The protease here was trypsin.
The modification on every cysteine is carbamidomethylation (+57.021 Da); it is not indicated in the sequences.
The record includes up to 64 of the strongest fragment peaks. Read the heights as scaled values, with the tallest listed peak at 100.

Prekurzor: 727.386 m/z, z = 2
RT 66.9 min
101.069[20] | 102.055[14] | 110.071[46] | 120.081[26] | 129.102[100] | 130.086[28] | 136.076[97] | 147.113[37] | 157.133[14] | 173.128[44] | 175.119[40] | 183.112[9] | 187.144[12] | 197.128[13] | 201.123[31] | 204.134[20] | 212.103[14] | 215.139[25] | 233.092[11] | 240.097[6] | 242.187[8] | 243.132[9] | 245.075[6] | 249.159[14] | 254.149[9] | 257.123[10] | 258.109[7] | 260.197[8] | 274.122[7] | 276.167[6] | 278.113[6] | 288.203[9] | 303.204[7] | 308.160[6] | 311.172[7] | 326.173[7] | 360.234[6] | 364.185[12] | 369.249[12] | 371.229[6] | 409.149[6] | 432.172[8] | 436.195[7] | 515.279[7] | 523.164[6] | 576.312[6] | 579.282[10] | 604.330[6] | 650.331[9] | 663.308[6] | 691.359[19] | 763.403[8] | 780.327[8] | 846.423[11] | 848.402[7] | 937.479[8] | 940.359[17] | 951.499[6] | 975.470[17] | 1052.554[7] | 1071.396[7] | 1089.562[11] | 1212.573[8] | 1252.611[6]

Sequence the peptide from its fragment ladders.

Precursor m/z 727.386, charge 2+, neutral mass 1452.757 Da.

In the y series, reading runs from the C-terminus and begins at water plus a proton (19.018):
y1 147.113: +128.095 = K
y2 260.197: +113.084 = L/I
y ion 604.330: +344.133 = a gap, not read here
y ion 691.359: +87.029 = S
y ion 951.499: +260.140 = perhaps F + L/I (order unknown)
y ion 1052.554: +101.055 = T
y ion 1212.573: +160.019 = C(+57.02)
From: last y ion; to: whole peptide (MH+); difference: 241.19 = perhaps K + L/I (order unknown)

We read the b series from the N-terminus, starting from a proton (1.007):
b2 242.187: +241.180 = perhaps K + L/I (order unknown)
b ion 650.331: +408.144 = a gap, not read here
b ion 763.403: +113.072 = L/I
b ion 937.479: +174.076 = a gap consistent with S + S

From b 650.331, y 951.499 and the neutral mass: 147.06 = F
From b 937.479, y 604.330 and the neutral mass: 87.04 = S
From b 937.479, y 260.197 and the neutral mass: 257.10 = perhaps C(+57.02) + P, or E + Q (order unknown)

These singly charged ions give only part of the sequence: [241.180]CTFLSS[257.10]LK. Any L could be I.

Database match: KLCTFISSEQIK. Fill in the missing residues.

- KL: calculated 241.179, observed 241.180
- EQ: calculated 257.101, observed 257.10
Whole peptide: calculated 1452.765 Da, measured 1452.757.

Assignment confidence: very strong
Ions assigned: 129.102 = y1-H2O+; 147.113 = y1+; 130.086 = y1-NH3+; 120.081 = immonium F; 101.069 = immonium Q; 691.359 = y6+; 102.055 = immonium E; 650.331 = b5+; 937.479 = b8+; 1212.573 = y10+; 763.403 = b6+; 260.197 = y2+; 242.187 = b2+; 1052.554 = y9+; 371.229 = y3-NH3+; 951.499 = y8+; 604.330 = y5+
Probably co-isolated: AISLMCGTADCTR (2+), giving 175.119 = y1+; 276.167 = y2+; 436.195 = y3+; 780.327 = y7+; 940.359 = y8+; 1071.396 = y9+